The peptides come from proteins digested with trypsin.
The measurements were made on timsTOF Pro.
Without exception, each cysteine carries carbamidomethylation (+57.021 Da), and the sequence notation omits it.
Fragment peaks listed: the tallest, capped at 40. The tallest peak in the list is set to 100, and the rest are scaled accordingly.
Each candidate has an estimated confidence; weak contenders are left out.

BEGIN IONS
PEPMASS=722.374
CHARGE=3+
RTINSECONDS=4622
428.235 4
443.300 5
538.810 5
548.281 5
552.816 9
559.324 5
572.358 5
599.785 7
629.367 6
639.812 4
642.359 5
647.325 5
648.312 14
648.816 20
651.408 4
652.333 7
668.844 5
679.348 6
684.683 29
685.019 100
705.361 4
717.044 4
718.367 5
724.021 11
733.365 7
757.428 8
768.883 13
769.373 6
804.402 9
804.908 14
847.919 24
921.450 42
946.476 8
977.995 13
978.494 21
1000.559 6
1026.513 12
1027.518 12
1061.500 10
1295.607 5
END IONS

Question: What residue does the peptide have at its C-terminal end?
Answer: Arginine, symbol R.

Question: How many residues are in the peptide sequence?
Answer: It has 20 residues.

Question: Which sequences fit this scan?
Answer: IPIFSAAGLPHN(deam)DIAAQICR
Confidence: 99%
Close rivals: none

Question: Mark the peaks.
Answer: 552.816 (b11(2+)) | 599.785 (y10(2+)) | 629.367 (b6) | 647.325 (y5) | 648.312 (y11(2+)) | 648.816 (y11(2+) 13C) | 652.333 (y18(3+)) | 684.683 (y19(3+)) | 718.367 (y6) | 733.365 (y13(2+)) | 757.428 (b8) | 768.883 (y14(2+)) | 804.402 (y15(2+)) | 804.908 (y15(2+) 13C) | 847.919 (y16(2+)) | 921.450 (y17(2+)) | 946.476 (y8) | 977.995 (y18(2+)) | 978.494 (y18(2+) 13C) | 1026.513 (y19(2+)) | 1061.500 (y9) | 1295.607 (y11)